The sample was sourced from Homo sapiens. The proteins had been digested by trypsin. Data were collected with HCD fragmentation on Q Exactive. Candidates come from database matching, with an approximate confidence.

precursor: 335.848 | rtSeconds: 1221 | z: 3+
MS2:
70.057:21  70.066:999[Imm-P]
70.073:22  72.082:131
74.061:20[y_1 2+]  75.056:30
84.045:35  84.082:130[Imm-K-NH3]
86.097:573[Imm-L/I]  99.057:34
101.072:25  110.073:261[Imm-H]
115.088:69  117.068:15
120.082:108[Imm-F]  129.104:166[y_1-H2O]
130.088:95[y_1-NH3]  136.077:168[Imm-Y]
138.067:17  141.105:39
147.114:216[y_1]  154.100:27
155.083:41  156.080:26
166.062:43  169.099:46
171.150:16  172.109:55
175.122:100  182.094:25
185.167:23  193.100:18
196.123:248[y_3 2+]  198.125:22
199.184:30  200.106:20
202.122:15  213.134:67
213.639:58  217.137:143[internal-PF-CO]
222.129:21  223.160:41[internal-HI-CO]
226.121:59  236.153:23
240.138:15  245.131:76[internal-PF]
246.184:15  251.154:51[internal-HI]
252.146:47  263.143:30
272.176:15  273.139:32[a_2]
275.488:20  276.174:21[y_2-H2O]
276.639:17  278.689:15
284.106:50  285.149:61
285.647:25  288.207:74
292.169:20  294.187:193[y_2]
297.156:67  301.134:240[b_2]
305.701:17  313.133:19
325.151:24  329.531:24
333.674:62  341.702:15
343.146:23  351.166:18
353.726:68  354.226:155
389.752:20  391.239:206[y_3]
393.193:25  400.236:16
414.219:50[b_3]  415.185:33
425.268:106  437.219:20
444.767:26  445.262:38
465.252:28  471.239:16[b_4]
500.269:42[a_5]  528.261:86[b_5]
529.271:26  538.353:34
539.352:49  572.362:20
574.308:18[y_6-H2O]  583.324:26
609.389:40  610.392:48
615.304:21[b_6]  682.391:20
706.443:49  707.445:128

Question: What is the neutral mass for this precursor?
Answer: Computed: 1004.522 Da. Method: (m/z − 1.00728) × 3.

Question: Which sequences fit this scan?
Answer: YHIGGSPFK - very strong

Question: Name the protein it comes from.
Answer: Filamin-A (FLNA, P21333), residues 2505 to 2513.

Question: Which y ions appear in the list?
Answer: y1, y2 and y3.

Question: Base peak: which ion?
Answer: m/z 70.066: Imm-P, the immonium ion of proline.

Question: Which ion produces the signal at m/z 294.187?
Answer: m/z: 294.187 | Ion: y_2 | Description: the last 2 residues (FK), charge 1+